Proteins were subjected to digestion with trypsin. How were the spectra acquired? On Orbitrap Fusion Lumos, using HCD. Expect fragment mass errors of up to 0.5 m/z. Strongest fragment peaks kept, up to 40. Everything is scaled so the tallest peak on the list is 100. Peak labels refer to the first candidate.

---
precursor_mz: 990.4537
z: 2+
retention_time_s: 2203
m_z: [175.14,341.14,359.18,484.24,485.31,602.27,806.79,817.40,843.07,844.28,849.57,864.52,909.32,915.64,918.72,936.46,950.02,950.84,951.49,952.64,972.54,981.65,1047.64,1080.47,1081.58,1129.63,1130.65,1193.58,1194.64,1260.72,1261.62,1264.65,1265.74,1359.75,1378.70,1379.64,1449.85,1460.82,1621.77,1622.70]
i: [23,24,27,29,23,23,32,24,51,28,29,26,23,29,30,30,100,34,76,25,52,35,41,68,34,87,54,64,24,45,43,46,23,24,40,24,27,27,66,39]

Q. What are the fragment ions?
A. 175.14: y1 +R, 864.52: y7, 951.49: y8 +S, 1080.47: y9 +E, 1193.58: y10 +L, 1264.65: y11 +A, 1378.70: y12 +N, 1449.85: y13 +A, 1621.77: y15 +GD, 359.18: b3 +NPF, 602.27: b6 +GDA, 341.14: b3-H2O, 981.65: parent-H2O(2+), 952.64: y8 M+1, 1081.58: y9 M+1, 1194.64: y10 M+1, 1265.74: y11 M+1, 1379.64: y12 M+1, 1622.70: y15 M+1

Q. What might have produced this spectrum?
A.
1. NPFGDANALESGGNFQWR (0.99)